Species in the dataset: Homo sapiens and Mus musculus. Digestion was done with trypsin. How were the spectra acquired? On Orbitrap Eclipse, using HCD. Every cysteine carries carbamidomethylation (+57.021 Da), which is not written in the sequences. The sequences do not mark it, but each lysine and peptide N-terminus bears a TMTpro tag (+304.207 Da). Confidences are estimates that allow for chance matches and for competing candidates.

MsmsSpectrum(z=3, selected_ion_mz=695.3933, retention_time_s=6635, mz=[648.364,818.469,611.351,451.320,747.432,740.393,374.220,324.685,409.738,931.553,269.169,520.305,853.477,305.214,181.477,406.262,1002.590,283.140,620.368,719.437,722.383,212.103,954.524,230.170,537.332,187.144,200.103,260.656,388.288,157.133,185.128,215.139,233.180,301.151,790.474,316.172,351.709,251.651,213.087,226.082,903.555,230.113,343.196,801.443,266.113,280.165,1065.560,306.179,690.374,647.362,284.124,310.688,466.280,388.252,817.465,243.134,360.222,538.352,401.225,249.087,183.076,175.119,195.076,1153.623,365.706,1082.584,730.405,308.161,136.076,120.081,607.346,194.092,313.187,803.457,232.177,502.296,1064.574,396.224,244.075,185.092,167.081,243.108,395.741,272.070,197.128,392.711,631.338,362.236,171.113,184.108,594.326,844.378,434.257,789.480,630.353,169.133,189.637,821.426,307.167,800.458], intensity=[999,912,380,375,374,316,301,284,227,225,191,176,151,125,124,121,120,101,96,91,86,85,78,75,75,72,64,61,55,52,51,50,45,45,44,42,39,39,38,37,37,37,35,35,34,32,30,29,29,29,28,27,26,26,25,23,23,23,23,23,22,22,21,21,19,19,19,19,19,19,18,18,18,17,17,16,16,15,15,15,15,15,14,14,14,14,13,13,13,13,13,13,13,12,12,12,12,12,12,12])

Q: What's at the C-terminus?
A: It is lysine (K).

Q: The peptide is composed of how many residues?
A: It has 13 residues.

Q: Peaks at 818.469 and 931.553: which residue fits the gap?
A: Between the peaks lies a gap of 113.084, matching leucine or isoleucine (L/I), for which the residue mass is 113.084.

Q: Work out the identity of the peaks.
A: 451.320 y1 +K | 611.351 y2 +C | 306.179 y2^2+ | 740.393 y3 +E | 853.477 y4 +L | 954.524 y5 +T | 1082.584 y6 +Q | 1153.623 y7 +A | 406.262 b1 +T | 520.305 b2 +N | 648.364 b3 +Q | 747.432 b4 +V | 818.469 b5 +A | 931.553 b6 +I | 1002.590 b7 +A | 594.326 y2-NH3 | 722.383 y3-H2O | 1064.574 y6-H2O | 1065.560 y6-NH3 | 502.296 b2-H2O | 630.353 b3-H2O | 631.338 b3-NH3 | 730.405 b4-NH3 | 800.458 b5-H2O | 801.443 b5-NH3 | 620.368 a3 | 719.437 a4 | 790.474 a5 | 903.555 a6 | 157.133 internal-AI-CO | 171.113 internal-VA | 185.128 internal-AI | 187.144 internal-TL-CO | 197.128 internal-TL-H2O | 200.103 internal-AQ | 212.103 internal-QT-H2O | 215.139 internal-TL | 230.113 internal-QT | 243.108 internal-NQ | 243.134 internal-LE | 283.140 internal-AQT-H2O | 301.151 internal-AQT | 313.187 internal-IAQ | 343.196 internal-QTL | 305.214 tag ion

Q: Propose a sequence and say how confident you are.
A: TNQVAIAQTLECK
Match confidence: confident, 99%

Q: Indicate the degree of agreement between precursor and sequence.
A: Calc. m/z 695.3937, error -0.6 ppm.